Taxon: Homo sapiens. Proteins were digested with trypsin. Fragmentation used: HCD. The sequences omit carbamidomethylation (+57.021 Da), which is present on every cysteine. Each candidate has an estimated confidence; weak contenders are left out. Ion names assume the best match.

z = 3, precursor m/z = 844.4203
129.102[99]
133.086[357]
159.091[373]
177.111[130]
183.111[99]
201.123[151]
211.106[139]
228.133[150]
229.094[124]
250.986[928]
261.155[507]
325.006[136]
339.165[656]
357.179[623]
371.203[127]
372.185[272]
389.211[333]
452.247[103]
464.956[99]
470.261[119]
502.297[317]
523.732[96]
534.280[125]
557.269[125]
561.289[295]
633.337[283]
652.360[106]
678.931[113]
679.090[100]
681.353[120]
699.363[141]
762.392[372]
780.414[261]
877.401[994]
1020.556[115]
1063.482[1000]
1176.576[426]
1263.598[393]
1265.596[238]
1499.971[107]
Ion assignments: y1-H2O 129.102 | imm. W 159.091 | a2 201.123 | b2-H2O 211.106 | int VQ 228.133 | int NN 229.094 | y2 261.155 | b3-H2O 339.165 | b3 357.179 | y3-H2O 371.203 | y3-NH3 372.185 | y3 389.211 | b4-H2O 452.247 | b4 470.261 | y4 502.297 | y8-NH3++ 523.732 | y5 633.337 | b6-H2O 681.353 | b6 699.363 | y6 762.392 | b7-H2O 780.414 | y7 877.401 | y8 1063.482 | y9 1176.576 | y10 1263.598
Peptide matches:
1. EVQLQTVINNQSLWDEMLQNK at M+1 (0.40)
2. EVQLQTVIN(deam)NQSLWDEMLQNK (0.25)
3. EVQLQTVINN(deam)QSLWDEMLQNK (0.15)
4. EVQLQTVINNQ(deam)SLWDEMLQNK (0.05)
From protein: Thioredoxin domain-containing protein 3 (NME8, Q8N427); Location: 7-27